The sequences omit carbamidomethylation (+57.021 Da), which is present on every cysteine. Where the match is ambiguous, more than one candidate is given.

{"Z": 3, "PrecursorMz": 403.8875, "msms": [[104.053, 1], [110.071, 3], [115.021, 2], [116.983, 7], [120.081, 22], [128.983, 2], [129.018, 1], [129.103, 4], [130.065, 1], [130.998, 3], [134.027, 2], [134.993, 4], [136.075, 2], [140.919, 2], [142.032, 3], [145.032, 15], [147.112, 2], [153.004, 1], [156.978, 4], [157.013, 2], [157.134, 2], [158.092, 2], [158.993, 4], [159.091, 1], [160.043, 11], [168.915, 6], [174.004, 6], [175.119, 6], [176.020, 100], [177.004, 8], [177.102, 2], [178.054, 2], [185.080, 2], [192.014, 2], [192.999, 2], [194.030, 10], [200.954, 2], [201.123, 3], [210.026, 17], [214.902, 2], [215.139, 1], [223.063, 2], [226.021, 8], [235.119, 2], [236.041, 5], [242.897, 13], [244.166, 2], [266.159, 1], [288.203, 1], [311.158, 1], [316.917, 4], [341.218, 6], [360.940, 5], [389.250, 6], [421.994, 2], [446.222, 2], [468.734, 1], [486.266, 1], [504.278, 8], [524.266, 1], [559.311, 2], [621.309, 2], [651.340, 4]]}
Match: TKDTLFDTLR 99%
Molecular formula: C53H88N14O18
Calculated monoisotopic mass: 1208.6401 Da
Mass error: +0.5 ppm
Explained intensity: 15%
Neutral mass: 1208.641 Da
Residues whose order the peaks leave open: T1-T4
Assignments: y1 (175.119), y2 (288.203), y3 (389.250), y4 (504.278), y5 (651.340), b4 (446.222), b5 (559.311), y1-NH3 (158.092), y4-H2O (486.266), F immonium (120.081)

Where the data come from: The proteins had been digested by trypsin. The mass spectrometer used for acquisition was Orbitrap Fusion. Charge deconvolution was applied to those fragments whose charge was readable.